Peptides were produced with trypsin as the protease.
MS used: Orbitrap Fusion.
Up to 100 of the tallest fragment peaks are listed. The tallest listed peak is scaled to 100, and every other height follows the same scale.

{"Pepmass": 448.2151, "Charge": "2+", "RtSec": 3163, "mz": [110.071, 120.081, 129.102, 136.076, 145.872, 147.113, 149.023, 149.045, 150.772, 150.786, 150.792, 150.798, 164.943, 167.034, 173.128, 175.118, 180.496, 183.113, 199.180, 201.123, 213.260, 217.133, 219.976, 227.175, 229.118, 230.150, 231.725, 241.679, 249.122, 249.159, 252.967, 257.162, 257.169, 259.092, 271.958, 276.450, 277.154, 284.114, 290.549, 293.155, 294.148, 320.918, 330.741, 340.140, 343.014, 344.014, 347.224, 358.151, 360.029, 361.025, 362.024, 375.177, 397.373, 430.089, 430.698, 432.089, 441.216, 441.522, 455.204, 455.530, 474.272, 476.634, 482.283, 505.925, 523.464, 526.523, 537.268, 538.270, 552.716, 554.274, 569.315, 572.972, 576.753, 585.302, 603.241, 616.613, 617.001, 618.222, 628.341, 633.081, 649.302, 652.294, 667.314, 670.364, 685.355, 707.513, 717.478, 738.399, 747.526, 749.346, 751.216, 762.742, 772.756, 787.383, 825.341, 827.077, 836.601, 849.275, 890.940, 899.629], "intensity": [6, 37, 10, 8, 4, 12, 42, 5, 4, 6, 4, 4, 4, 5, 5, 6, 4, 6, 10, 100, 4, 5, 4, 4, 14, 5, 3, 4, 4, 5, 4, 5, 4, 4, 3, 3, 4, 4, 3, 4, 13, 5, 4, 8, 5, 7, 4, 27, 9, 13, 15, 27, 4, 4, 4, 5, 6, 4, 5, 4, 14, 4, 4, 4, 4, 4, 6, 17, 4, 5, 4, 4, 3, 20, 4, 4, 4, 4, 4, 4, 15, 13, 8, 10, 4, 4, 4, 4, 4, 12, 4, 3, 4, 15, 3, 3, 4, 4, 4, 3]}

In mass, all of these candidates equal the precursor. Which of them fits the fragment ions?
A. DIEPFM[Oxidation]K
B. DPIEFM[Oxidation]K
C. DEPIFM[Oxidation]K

Chosen: A (DIEPFM[Oxidation]K). Ion matches (b and y): 6 for A, 3 for B and 3 for C.

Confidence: confident
Peaks accounted for:
ion	m/z
a2	201.123
immonium F	120.081
y4	538.270
y5-H2O	649.302
b2	229.118
y4-CH4SO	474.272
y2	294.148
y1	147.113
y1-H2O	129.102
y5	667.314
y3	441.216
y2-CH4SO	230.150